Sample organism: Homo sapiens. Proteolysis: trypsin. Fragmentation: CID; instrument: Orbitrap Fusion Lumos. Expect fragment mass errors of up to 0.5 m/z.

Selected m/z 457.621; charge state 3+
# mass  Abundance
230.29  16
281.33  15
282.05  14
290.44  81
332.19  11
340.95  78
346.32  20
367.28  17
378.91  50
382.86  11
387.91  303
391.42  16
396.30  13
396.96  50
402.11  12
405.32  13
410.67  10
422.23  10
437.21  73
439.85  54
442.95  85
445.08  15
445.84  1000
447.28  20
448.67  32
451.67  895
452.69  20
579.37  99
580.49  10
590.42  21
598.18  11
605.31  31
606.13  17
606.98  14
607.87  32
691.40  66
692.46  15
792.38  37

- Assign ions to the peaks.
  579.37: y2 +QK(+304.21), 290.44: y2++, 340.95: y3++ +T, 590.42: b3 +(+304.21)-LTA, 691.40: b4 +T, 792.38: b5 +T, 396.96: b5++, 387.91: b5-H2O++, 451.67: precursor-H2O+++, 580.49: y2 M+1, 692.46: b4 M+1

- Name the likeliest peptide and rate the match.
  (+304.21)-LTATTQK(+304.21)
Conf.: probable, 90%

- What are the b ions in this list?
  b3, b4 and b5.